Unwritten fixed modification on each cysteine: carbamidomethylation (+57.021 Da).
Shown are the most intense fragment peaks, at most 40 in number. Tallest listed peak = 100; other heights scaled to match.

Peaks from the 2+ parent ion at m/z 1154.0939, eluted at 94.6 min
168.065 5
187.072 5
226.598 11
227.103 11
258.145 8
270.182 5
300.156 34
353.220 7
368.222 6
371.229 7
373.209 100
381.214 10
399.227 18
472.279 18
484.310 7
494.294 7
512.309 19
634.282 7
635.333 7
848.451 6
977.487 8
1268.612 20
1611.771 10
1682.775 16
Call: EGLVLLADEVYQENVYVPEK [99%]
Mods: none
Chemical formula: C105H163N23O35
Theoretical neutral mass: 2306.1682 Da
Intensity explained: 90%
Bonds covered: 12 of 19
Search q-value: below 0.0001
From protein: alanine transaminase (LOC101246035, A0A3Q7FWB5)
Position in protein: 344-363
Species: Solanum lycopersicum
Precursor neutral mass: 2306.173 Da
Annotation:
373.209 → y3
472.279 → y4
635.333 → y5
848.451 → y7
977.487 → y8
1268.612 → y10
1611.771 → y13
1682.775 → y14
187.072 → b2
300.156 → b3
399.227 → b4
512.309 → b5
258.145 → y2-H2O
381.214 → b4-H2O
494.294 → b5-H2O
371.229 → a4
484.310 → a5
227.103 → internal-PE
270.182 → internal-GLV

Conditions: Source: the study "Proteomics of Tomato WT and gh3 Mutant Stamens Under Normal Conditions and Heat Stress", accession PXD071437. This sample is of Solanum lycopersicum origin. Experimental condition: strain: Micro-Tom; material: stamens from 10 mm floral buds. The enzyme used for digestion was trypsin. Data were collected on Q Exactive.